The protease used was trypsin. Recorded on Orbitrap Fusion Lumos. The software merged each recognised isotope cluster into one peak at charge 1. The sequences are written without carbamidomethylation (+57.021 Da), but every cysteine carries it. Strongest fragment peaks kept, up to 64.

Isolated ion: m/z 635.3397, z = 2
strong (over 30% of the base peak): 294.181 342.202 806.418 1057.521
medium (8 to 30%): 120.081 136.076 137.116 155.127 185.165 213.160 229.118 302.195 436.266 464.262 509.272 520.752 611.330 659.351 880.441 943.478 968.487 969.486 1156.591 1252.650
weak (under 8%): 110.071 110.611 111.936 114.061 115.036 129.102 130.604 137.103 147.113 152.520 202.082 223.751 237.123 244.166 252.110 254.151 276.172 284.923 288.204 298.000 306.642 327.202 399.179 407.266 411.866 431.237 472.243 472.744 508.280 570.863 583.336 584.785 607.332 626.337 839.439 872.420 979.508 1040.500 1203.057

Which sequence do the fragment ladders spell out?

The neutral mass of the precursor (m/z 635.3397, 2+) is 1268.665 Da.

y fragments, read from the C-terminus, starting with one water and one proton (19.018):
y1 155.127: +136.109 = K(+8.01)
y2 302.195: +147.068 = F
y3 431.237: +129.042 = E
y5 659.351: +228.114 = a gap that could be D + L/I, or E + V
y6 806.418: +147.067 = F
y7 943.478: +137.060 = H
y8 1057.521: +114.043 = N
y9 1156.591: +99.070 = V
Going from the last y ion to the whole peptide (MH+): 113.08 = L/I

b ions: N-terminus first, starting mass one proton (1.007):
b2 213.160: +212.153 = a gap that could be L/I + V
b3 327.202: +114.042 = N
b4 464.262: +137.060 = H
b5 611.330: +147.068 = F
b7 839.439: +228.109 = a gap that could be D + L/I, or E + V, or M + P
b8 968.487: +129.048 = E
Mass difference, last b ion to MH+ minus H2O: 283.17 = residues not identified by this step

These singly charged ions give only part of the sequence: LVNHF<228.109>EFK(+8.01). I and L are not distinguished.

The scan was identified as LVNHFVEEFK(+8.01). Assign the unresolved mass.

Gap 228.109 -> VE (228.111)
Calculated mass 1268.664 Da; observed 1268.665 Da.

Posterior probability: 99%
Fragment ions:
- Imm-H, 110.07
- Imm-F, 120.08
- y1-H2O, 137.12
- y1, 155.13
- a2, 185.17
- b2, 213.16
- int. VE, 229.12
- int. NH, 252.11
- y2, 302.20
- b3, 327.20
- int. NHF, 399.18
- y3, 431.24
- a4, 436.27
- b4, 464.26
- y7^2, 472.24
- y8-NH3^2, 520.75
- a5, 583.34
- b5, 611.33
- p-H2O^2, 626.34
- y5, 659.35
- y6, 806.42
- b7, 839.44
- y7, 943.48
- b8, 968.49
- y8-NH3, 1040.50
- y8, 1057.52
- y9, 1156.59